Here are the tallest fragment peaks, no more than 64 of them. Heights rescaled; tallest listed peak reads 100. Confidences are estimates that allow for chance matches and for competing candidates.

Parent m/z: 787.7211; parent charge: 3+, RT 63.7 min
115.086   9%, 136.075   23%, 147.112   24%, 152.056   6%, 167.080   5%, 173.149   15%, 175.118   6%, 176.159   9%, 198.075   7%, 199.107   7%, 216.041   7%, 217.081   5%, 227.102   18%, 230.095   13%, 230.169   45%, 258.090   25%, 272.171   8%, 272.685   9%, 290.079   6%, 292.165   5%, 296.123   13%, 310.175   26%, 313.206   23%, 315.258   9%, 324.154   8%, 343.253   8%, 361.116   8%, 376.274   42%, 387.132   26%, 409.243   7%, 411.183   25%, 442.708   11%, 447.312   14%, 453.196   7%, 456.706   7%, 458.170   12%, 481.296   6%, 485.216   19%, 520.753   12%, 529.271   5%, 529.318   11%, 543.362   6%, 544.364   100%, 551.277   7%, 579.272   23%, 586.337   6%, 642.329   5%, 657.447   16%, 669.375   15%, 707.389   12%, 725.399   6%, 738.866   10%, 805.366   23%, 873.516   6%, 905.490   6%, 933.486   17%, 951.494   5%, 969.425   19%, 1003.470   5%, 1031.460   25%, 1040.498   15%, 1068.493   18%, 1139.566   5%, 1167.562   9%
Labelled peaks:
- 376.274: y(1) +K(tmt)
- 447.312: y(2) +A
- 544.364: y(3) +P
- 272.685: y(3)^2
- 657.447: y(4) +L
- 873.516: y(6) +SE
- 411.183: b(1) +(tmt)-T(ph)
- 579.272: b(3) +PA
- 805.366: b(5) +PE
- 1031.460: b(7) +PE
- 481.296: b(3)-98
- 707.389: b(5)-98
- 933.486: b(7)-98
- 551.277: a(3)
- 1003.470: a(7)
- 324.154: PEP internal
- 361.116: C(cam)EA internal
- 387.132: EPC(cam) internal
- 453.196: PEPE internal
- 458.170: PC(cam)EA internal
- 230.169: tag ion
Sequence: (tmt)-T(ph)PAPEPEPC(cam)EASELPAK(tmt)
Match confidence: confident, 99%
Mass error: +1.6 ppm
Bond coverage: 9 of 16
Protein match: Cip1-interacting zinc finger protein (CIZ1, Q9ULV3)
Protein's organism: Homo sapiens
Measured neutral mass: 2360.141 Da

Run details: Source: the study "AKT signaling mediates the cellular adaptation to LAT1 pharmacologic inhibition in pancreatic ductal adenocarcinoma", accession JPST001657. Taxon: Homo sapiens. The protein sample was treated with trypsin for digestion. Mass spectrometer used: Q Exactive.